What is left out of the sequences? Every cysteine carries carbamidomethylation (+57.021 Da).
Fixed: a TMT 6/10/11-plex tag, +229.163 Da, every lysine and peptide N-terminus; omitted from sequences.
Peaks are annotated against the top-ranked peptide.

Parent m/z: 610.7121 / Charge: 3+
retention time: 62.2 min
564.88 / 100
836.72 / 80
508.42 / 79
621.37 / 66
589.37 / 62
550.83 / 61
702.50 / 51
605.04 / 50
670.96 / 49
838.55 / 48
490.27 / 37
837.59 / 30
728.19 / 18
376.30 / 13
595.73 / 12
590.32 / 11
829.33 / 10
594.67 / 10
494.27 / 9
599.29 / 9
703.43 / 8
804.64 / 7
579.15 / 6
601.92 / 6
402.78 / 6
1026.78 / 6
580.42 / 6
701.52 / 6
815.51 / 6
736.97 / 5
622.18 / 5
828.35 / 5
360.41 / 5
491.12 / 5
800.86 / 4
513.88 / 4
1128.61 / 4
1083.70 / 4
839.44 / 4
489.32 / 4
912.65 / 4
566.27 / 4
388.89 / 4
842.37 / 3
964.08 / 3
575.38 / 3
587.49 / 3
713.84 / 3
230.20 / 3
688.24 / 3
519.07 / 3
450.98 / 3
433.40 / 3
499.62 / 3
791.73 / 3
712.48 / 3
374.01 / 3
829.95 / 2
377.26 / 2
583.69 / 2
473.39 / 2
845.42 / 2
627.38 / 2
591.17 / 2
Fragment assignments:
564.88,b6^2
508.42,b5^2
621.37,b7^2
589.37,y3
702.50,y4
605.04,prec-H2O^3
670.96,b8^2
490.27,y2
728.19,b9^2
376.30,y1
590.32,y3 iso1
703.43,y4 iso1
804.64,b3
402.78,b3^2
1026.78,y7
815.51,y5
491.12,y2 iso1
513.88,y7^2
1128.61,b6
1083.70,y8
587.49,b1
377.26,y1 iso1
Interpretation: KCGPNILVNK - 0.99
Modified residues: only the fixed ones
Elemental formula: C73[13C]12H147N18[15N]3O20S
Bond coverage: 8 of 9
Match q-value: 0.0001
Species: Homo sapiens
Residues whose order the peaks leave open: P4-N5

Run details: The sample originates from Homo sapiens. The protein sample was treated with trypsin for digestion. Fragmentation was carried out by CID, with Orbitrap Fusion Lumos as the instrument. The fragment scans are low resolution (about ±0.5 m/z).